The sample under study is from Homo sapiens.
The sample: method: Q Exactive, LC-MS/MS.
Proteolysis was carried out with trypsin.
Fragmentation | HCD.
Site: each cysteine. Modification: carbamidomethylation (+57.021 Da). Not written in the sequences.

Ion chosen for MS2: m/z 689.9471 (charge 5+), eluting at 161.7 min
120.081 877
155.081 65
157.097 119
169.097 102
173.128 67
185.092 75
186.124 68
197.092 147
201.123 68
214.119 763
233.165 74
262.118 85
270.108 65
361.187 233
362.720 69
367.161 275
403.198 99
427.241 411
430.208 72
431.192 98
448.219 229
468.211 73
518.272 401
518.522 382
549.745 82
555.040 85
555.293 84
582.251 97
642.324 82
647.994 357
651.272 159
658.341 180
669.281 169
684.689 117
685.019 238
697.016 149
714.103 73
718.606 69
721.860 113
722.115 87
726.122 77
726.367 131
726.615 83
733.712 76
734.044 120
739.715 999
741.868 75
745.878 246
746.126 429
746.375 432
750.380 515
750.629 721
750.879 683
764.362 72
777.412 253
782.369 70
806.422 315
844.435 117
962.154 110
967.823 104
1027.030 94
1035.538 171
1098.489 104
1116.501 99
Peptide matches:
  VNFSPPGDTNSLFPGTWYLERVDEQHRRK (90%)
Modifications: none | Bond coverage: 13 of 28 | Protein's organism: Homo sapiens | Precursor neutral mass: 3444.699 Da | Residues whose order the peaks leave open: V1-N2, G7-T9, G15-D23, Q25-K29
Ion assignments:
ion	m/z
y17^3+	739.715
imm. F	120.081
b2	214.119
y6^2+	427.241
y19^3+	806.422
internal PPGD	367.161
y18^3+	777.412
b3	361.187
b4	448.219
y15^3+	658.341
y16^2+	1035.538
b2-17	197.092
internal SP-28	157.097
y20^3+	844.435
b11-18	1098.489
y24^3+	967.823
internal FPGT	403.198
b11	1116.501
b4-17	431.192
internal PPGDTN	582.251
y16-17^2+	1027.030
internal NF	262.118
b6	642.324
internal SP	185.092
internal PPGDT	468.211
b4-18	430.208
y5^2+	362.720
a2	186.124
internal SL	201.123
internal SL-28	173.128
internal PGD	270.108
internal PG	155.081